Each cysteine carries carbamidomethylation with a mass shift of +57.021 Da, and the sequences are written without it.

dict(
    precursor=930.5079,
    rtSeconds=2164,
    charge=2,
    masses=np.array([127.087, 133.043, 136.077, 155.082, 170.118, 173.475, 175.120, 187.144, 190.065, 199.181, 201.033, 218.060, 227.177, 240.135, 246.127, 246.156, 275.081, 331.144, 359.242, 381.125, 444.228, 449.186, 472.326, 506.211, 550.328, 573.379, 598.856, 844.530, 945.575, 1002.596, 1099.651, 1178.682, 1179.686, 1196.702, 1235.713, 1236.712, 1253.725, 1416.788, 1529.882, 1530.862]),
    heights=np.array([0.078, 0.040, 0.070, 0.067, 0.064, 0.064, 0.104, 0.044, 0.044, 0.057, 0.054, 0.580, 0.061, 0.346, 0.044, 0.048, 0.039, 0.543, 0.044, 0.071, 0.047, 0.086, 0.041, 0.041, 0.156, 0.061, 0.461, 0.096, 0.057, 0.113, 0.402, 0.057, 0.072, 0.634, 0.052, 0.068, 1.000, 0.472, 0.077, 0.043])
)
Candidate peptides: {"GCLLYGPPGTGK[hydroxyisobutyryl]TLLAR": "strong, 90%"}
Mods: hydroxyisobutyrylation on K12
Formula: C83H138N22O24S
Mass error: +2.0 ppm
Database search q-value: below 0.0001
Protein: 26S proteasome regulatory subunit 10B (Psmc6, P62334)
Position in protein: 169-185
Protein's organism: Mus musculus
Order not fixed by the main ion series: G1-C2, G11-K12
Matched peaks:
y(1) 175.120
y(2) 246.156
y(3) 359.242
y(4) 472.326
y(5) 573.379
y(7) 844.530
y(8) 945.575
y(9) 1002.596
y(10) 1099.651
y(10)^2+ 550.328
y(11) 1196.702
y(11)^2+ 598.856
y(12) 1253.725
y(13) 1416.788
y(14) 1529.882
b(2) 218.060
b(3) 331.144
b(4) 444.228
y(11)-H2O 1178.682
y(11)-NH3 1179.686
y(12)-H2O 1235.713
a(2) 190.065
internal GP-CO 127.087
internal GP 155.082
internal LL-CO 199.181
internal LL 227.177
immonium C(cam) 133.043
immonium Y 136.077
y(12)-H2O M+1 1236.712

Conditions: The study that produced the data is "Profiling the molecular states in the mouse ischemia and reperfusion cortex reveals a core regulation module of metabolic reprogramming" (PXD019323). The sample material stems from Mus musculus. The enzyme used for digestion was trypsin. Acquisition details: instrument Q Exactive Plus, fragmentation HCD.